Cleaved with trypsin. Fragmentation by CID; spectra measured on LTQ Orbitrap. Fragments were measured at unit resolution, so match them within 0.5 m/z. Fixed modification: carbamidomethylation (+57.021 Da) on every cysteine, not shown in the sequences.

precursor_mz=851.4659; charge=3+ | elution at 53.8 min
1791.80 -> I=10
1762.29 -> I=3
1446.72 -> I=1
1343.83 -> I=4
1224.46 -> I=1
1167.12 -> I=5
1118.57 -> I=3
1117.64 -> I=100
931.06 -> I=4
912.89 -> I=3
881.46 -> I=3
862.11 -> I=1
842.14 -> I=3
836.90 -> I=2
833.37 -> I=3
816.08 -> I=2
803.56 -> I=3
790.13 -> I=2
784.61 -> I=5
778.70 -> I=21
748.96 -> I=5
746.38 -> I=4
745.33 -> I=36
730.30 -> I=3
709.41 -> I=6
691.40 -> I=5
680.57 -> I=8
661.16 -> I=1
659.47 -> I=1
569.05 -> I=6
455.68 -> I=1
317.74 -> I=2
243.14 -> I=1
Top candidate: AFVPLYVAEDSGIEEKIETIVTK selected as M+1 0.90
Modified residues: none; Intensity explained: 73%
Peaks accounted for: y20++ (1117.64) | y20+++ (745.33) | y21+++ (778.70) | y12++ (680.57) | b6 (691.40) | y21++ (1167.12) | y17++ (931.06) | y7 (803.56) | a8 (833.37) | y16++ (881.46) | y13 (1446.72)